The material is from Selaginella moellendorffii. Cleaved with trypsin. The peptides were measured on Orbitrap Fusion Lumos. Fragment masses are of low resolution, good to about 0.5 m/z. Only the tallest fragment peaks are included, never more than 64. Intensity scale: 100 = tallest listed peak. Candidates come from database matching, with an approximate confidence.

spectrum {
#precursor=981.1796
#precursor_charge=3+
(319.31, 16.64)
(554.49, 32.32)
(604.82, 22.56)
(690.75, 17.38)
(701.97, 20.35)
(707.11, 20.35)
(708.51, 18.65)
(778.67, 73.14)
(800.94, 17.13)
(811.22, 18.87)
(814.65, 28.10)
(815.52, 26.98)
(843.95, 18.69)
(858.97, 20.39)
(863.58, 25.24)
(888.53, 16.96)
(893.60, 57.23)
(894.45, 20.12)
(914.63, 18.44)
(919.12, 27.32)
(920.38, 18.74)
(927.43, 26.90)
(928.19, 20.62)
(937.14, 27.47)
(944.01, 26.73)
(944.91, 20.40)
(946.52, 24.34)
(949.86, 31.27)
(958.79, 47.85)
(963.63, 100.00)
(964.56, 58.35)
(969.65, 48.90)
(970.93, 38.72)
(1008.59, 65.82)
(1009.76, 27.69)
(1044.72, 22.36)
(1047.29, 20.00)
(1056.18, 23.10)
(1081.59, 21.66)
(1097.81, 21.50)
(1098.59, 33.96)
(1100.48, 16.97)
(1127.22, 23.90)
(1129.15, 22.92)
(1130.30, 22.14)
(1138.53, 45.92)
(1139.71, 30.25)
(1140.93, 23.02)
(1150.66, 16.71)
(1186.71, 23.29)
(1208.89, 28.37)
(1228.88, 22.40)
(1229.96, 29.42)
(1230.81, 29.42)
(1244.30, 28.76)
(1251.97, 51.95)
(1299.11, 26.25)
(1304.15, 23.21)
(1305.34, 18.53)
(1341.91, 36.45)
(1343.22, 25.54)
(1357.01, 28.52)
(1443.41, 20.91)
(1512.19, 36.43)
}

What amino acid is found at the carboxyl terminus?
R = arginine.

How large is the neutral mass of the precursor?
M = (m/z − 1.00728) × 3 = 2940.517 Da.

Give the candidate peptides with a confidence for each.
{"DLVLLLFETALLTSGFSLDDPNTFGSR": 0.99}

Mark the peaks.
m/z 319.31: y3
m/z 778.67: y7
m/z 893.60: y8
m/z 1008.59: y9
m/z 707.11: y13^2
m/z 800.94: y15^2
m/z 949.86: y18^2
m/z 1138.53: y21^2
m/z 554.49: b5
m/z 814.65: b7
m/z 1044.72: b9
m/z 1228.88: b11
m/z 1341.91: b12
m/z 1129.15: y21-18^2
m/z 1097.81: b10-18
m/z 958.79: b18-18^2
m/z 1229.96: b23-18^2
m/z 894.45: y8+i
m/z 1009.76: y9+i